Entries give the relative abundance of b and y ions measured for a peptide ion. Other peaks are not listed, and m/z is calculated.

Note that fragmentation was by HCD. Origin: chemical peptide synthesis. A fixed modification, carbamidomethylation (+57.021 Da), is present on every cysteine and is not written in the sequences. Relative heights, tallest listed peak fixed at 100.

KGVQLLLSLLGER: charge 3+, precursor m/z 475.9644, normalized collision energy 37
175.119 38 y1+
237.637 2 y4++
285.192 5 b3+
304.162 5 y2+
320.213 2 b6++
361.183 95 y3+
413.251 18 b4+
474.267 100 y4+
526.335 67 b5+
587.351 31 y5+
639.419 50 b6+
674.383 80 y6+
752.503 13 b7+
787.467 31 y7+
839.535 14 b8+
900.551 2 y8+
952.619 5 b9+

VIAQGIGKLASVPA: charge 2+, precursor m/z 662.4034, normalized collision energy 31
187.108 100 y2+
213.160 11 b2+
284.197 4 b3+
286.176 3 y3+
412.255 2 b4+
469.277 5 b5+
582.361 5 b6+
639.382 1 b7+
742.446 2 y8+
767.477 1 b8+
855.530 2 y9+
880.561 3 b9+
912.551 2 y10+
951.599 2 b10+
1038.631 5 b11+
1111.647 2 y12+
1137.699 8 b12+

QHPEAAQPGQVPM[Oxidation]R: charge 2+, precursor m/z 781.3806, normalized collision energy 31
175.119 2 y1+
266.125 42 b2+
363.178 2 b3+
419.207 22 y3+
518.276 2 y4+
634.294 7 b6+
648.822 32 y12++
717.351 10 y13++
762.353 7 b7+
800.408 62 y7+
928.467 12 y8+
999.504 14 y9+
1070.541 14 y10+
1143.554 2 b11+
1199.584 3 y11+
1296.636 100 y12+